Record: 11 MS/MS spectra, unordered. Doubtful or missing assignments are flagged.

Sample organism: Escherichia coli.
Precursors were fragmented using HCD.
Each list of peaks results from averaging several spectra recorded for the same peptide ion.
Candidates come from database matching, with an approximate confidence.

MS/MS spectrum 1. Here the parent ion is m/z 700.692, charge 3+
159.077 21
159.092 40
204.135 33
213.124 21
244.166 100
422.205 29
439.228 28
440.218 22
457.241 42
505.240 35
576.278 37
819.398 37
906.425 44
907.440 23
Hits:
- TGVLPEAVNEALSGSVAWDGK (90%)
Elemental formula: C92H146N24O32 | Share of listed intensity explained: 53% | Bonds covered: 6 of 20
Matched peaks: 906.425 (y9), 159.092 (immonium W), 819.398 (y8), 576.278 (y5), 505.240 (y4), 204.135 (y2), 907.440 (y9 isotope), 159.077 (b2)

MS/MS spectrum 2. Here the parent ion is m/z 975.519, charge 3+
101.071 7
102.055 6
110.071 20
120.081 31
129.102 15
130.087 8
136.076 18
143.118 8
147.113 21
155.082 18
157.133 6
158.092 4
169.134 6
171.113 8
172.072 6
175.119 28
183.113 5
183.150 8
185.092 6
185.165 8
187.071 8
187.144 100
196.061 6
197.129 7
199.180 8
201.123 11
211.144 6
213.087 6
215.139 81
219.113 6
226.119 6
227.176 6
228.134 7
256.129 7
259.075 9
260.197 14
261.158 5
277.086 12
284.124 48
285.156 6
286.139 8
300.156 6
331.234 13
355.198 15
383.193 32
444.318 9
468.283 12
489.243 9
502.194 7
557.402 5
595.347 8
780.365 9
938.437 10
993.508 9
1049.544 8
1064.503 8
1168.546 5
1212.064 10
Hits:
- TLLPGEVLVTAQHLDDQC[Carbamidomethyl]ETFLLALK (60%)
- anything else (40%)
Matched peaks: 187.144 (a2), 215.139 (b2), 284.124 (int(PGE)), 383.193 (int(PGEV)), 120.081 (immonium F), 147.113 (y1), 110.071 (immonium H), 155.082 (int(PG)), 129.102 (y1-18), 260.197 (y2), 331.234 (y3), 201.123 (int(VT)), 444.318 (y4), 130.087 (y1-17), 286.139 (int(GEV)), 199.180 (int(LL-28)), 183.150 (int(LP-28)), 595.347 (int(PGEVLV)), 187.071 (int(GE)), 101.071 (immonium Q), 197.129 (b2-18), 211.144 (int(LP)), 102.055 (immonium E), 227.176 (int(LL)), 557.402 (y5), 261.158 (int(FL)), 183.113 (int(VT-18))

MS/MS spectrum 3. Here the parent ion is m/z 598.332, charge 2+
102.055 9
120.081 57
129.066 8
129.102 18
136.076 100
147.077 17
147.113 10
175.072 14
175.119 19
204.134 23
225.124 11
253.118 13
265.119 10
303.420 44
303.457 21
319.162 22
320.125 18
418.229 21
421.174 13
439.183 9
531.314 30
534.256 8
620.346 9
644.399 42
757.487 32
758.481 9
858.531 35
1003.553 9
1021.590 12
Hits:
- SSYTLILVDGK (99%)
Elemental formula: C54H90N12O18 | Share of listed intensity explained: 69% | Bonds covered: 9 of 10
Matched peaks: 136.076 (immonium Y), 644.399 (y6), 858.531 (y8), 757.487 (y7), 531.314 (y5), 204.134 (y2), 319.162 (y3), 418.229 (y4), 129.102 (y1-18), 320.125 (b3-18), 147.077 (a2), 175.072 (b2), 421.174 (b4-18), 1021.590 (y9), 147.113 (y1), 265.119 (int(YT)), 758.481 (y7 isotope), 439.183 (b4), 534.256 (b5-18)

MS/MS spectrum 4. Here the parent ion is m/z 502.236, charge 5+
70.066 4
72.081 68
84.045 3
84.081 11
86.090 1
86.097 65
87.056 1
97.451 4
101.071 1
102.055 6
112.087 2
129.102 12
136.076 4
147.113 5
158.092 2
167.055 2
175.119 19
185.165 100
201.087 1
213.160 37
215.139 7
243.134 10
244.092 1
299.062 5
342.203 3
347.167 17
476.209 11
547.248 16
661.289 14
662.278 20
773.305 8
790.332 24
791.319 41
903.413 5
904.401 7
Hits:
- TNSC[Carbamidomethyl]VAIMDGTTPRVLEN[Deamidated]AEGDR (60%)
- TN[Deamidated]SC[Carbamidomethyl]VAIMDGTTPRVLENAEGDR (30%)
Too few site-determining ions to place the modification firmly.
Matched peaks (top candidate): 185.165 (int(VL-28)), 72.081 (immonium V), 86.097 (immonium L/I), 791.319 (y7), 213.160 (int(VL)), 662.278 (y6), 175.119 (y1), 347.167 (y3), 547.248 (y5), 476.209 (y4), 243.134 (int(LE)), 773.305 (y7-18), 215.139 (int(LE-28)), 904.401 (y8), 102.055 (immonium E), 70.066 (immonium P), 84.045 (immonium E-18), 342.203 (int(VLE)), 158.092 (y1-17), 112.087 (immonium R-17), 87.056 (immonium N), 201.087 (int(AE))

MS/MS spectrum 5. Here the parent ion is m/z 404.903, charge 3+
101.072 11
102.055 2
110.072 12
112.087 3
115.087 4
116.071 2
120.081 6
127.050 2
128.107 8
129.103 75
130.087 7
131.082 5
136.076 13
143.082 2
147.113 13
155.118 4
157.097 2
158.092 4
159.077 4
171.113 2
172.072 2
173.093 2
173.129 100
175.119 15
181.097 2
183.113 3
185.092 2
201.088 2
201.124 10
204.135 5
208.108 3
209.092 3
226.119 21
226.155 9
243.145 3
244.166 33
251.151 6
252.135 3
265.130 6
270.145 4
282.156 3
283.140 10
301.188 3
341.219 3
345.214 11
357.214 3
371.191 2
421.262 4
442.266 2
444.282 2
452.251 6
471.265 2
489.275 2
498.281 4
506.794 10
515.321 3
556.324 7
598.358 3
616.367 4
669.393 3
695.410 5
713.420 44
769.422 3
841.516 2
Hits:
- TVGNKPTAVTPK (99%)
Elemental formula: C53H93N15O17 | Share of listed intensity explained: 66% | Bonds covered: 10 of 11
Matched peaks: 173.129 (a2), 129.103 (y1-18), 713.420 (y7), 244.166 (y2), 147.113 (y1), 345.214 (y3), 201.124 (b2), 506.794 (y10^2), 226.155 (y2-18), 556.324 (y11^2), 130.087 (y1-17), 695.410 (y7-18), 616.367 (y6), 421.262 (y8^2), 270.145 (int(PTA)), 243.145 (int(NK)), 183.113 (b2-18), 769.422 (b8), 357.214 (y7^2), 515.321 (y5), 252.135 (int(PTA-18)), 598.358 (y6-18), 172.072 (int(GN)), 171.113 (int(AV)), 173.093 (int(TA)), 157.097 (int(VG)), 841.516 (y8), 444.282 (y4)

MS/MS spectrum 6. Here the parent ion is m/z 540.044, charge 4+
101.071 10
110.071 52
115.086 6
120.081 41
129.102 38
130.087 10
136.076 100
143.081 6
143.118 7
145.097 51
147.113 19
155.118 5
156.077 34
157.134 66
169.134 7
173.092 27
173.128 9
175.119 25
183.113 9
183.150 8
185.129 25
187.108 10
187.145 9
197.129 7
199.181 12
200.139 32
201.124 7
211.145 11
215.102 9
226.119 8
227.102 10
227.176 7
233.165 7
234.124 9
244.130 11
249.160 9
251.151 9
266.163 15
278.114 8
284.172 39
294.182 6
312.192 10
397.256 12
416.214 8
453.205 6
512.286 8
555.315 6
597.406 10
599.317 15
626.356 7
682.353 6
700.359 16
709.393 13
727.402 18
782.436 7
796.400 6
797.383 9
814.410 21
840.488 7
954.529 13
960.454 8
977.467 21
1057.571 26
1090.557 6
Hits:
- TADKPLTINLLYNTSDLHK (99%)
Elemental formula: C96H157N25O31 | Share of listed intensity explained: 61% | Bonds covered: 15 of 18
Matched peaks: 136.076 (immonium Y), 110.071 (immonium H), 145.097 (a2), 284.172 (y2), 129.102 (y1-18), 173.092 (b2), 814.410 (y7), 977.467 (y8), 147.113 (y1), 727.402 (b7), 700.359 (y6), 599.317 (y5), 266.163 (y2-18), 709.393 (b7-18), 954.529 (b9), 397.256 (y3), 199.181 (int(LL-28)), 211.145 (int(PL)), 244.130 (int(DK)), 312.192 (int(PLT)), 130.087 (y1-17), 251.151 (int(LH)), 797.383 (y7-17), 234.124 (y6^3), 278.114 (int(YN)), 183.150 (int(PL-28)), 512.286 (y4), 960.454 (y8-17), 416.214 (b4), 840.488 (b8), 626.356 (b6), 227.176 (int(LL)), 294.182 (int(PLT-18)), 682.353 (y6-18), 1090.557 (y9), 796.400 (y7-18), 453.205 (int(SDLH))

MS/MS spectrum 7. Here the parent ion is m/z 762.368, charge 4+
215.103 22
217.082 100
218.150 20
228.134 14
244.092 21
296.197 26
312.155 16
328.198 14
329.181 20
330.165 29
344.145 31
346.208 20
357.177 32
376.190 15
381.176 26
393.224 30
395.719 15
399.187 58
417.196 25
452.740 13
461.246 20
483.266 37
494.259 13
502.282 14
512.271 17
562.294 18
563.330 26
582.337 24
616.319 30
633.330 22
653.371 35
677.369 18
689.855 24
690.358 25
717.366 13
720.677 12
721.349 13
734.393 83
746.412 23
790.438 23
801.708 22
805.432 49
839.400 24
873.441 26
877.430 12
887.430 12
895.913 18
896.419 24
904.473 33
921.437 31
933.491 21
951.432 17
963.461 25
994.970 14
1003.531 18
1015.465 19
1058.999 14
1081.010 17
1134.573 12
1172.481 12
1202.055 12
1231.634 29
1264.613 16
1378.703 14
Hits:
- TDLSLLN[Deamidated]ELQQHC[Carbamidomethyl]DFPMVNHAVHQAK (99%)
Elemental formula: C131H204N38O42S2 | Share of listed intensity explained: 49% | Bonds covered: 15 of 25
Matched peaks: 217.082 (b2), 399.187 (b4-18), 483.266 (y4), 653.371 (y6), 904.473 (y8), 616.319 (y11^2), 330.165 (b3), 1231.634 (y11), 417.196 (b4), 690.358 (y12^2 isotope), 689.855 (y12^2), 896.419 (y15^2 isotope), 582.337 (y5), 790.438 (y7), 346.208 (y3), 329.181 (y3-17), 218.150 (y2), 1015.465 (y17-17^2), 895.913 (y15^2), 951.432 (y16-17^2), 512.271 (b5-18), 312.155 (b3-18), 395.719 (y7^2), 328.198 (y3-18), 1378.703 (y12), 452.740 (y8^2), 877.430 (y22^3), 887.430 (b8), 1134.573 (y10), 720.677 (y18^3)

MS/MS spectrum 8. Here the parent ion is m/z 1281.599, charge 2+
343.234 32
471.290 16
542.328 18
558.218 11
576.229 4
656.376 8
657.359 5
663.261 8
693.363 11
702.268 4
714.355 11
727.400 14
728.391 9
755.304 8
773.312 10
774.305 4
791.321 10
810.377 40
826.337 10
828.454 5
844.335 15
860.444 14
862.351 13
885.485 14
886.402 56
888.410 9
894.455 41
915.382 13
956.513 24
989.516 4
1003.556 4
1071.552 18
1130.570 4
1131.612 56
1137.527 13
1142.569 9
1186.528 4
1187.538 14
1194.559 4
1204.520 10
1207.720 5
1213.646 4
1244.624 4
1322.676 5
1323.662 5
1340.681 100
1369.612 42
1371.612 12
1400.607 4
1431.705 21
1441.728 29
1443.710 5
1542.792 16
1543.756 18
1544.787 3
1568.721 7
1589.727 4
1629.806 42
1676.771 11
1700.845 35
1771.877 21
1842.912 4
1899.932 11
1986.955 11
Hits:
- STSGDQSGAAASTTPTADAGTANAGAPVK (99%)
Elemental formula: C102H168N32O45 | Share of listed intensity explained: 56% | Bonds covered: 20 of 28
Matched peaks: 1340.681 (y15), 1629.806 (y18), 1700.845 (y19), 343.234 (y3), 1441.728 (y16), 956.513 (y11), 1771.877 (y20), 1071.552 (y12), 542.328 (y6), 1542.792 (y17), 471.290 (y5), 844.335 (b10-18), 727.400 (y8), 885.485 (y10), 1187.538 (y27^2), 862.351 (b10), 915.382 (b11-18), 1899.932 (y22), 558.218 (b6-18), 1986.955 (y23), 773.312 (b9-18), 1204.520 (b14-18), 791.321 (b9), 1142.569 (y13), 656.376 (y7), 663.261 (b7), 1323.662 (y15-17), 1322.676 (y15-18), 828.454 (y9), 774.305 (b9-18 isotope), 576.229 (b6), 1842.912 (y21), 702.268 (b8-18)

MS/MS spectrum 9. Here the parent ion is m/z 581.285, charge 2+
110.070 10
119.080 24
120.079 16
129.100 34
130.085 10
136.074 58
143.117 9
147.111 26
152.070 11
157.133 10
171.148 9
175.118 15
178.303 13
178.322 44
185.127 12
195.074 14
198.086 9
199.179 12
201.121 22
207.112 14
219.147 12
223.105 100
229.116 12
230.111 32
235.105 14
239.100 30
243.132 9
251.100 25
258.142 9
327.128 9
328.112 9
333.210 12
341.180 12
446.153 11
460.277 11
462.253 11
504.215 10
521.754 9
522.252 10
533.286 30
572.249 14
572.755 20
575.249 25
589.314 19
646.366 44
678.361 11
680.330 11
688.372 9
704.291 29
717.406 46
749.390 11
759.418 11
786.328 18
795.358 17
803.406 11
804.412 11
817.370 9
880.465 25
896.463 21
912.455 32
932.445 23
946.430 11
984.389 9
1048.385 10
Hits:
- TQEDVEALEK (99%)
Elemental formula: C48H80N12O21 | Share of listed intensity explained: 18% | Bonds covered: 6 of 9
Matched peaks: 129.100 (y1-18), 230.111 (b2), 147.111 (y1), 932.445 (y8), 589.314 (y5), 804.412 (y7 isotope), 803.406 (y7), 460.277 (y4), 522.252 (y9-18^2 isotope), 130.085 (y1-17), 521.754 (y9-18^2), 688.372 (y6), 258.142 (y2-18)

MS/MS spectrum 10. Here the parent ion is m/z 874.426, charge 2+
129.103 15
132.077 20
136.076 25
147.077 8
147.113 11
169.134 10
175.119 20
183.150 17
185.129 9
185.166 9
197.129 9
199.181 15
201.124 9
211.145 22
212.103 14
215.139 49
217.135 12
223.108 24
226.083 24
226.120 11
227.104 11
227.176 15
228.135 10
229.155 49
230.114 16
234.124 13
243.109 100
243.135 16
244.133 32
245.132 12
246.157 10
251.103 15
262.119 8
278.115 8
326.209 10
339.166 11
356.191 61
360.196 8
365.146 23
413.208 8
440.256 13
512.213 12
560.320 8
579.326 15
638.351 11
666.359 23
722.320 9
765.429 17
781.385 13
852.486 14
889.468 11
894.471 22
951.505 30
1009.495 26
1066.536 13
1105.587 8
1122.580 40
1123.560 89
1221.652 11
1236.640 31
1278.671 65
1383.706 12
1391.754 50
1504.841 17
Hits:
- SYNFLGDWSVYGIAR (99%)
Elemental formula: C82H114N20O23 | Share of listed intensity explained: 25% | Bonds covered: 10 of 14
Matched peaks: 1123.560 (y10), 1236.640 (y11), 951.505 (y8), 136.076 (immonium Y), 223.108 (a2), 365.146 (b3), 175.119 (y1), 765.429 (y7), 579.326 (y5), 251.103 (b2), 1066.536 (y9), 1383.706 (y12), 512.213 (b4), 246.157 (y2)

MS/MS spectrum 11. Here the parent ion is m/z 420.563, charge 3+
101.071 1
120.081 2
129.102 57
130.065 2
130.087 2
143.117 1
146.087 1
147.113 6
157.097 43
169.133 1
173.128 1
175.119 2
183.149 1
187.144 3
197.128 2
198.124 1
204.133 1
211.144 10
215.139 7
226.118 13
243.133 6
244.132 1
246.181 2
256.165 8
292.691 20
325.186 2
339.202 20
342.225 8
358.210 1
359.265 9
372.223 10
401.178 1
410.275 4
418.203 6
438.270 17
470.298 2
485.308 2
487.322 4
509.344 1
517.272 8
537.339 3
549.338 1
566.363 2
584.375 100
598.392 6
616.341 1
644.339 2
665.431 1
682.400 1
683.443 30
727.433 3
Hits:
- TLKDWVVNER (90%)
Elemental formula: C56H90N16O17 | Share of listed intensity explained: 7% | Bonds covered: 5 of 9
Matched peaks: 517.272 (y4), 215.139 (b2), 418.203 (y3), 187.144 (a2), 175.119 (y1), 644.339 (b5), 197.128 (b2-18), 616.341 (y5), 401.178 (y3-17)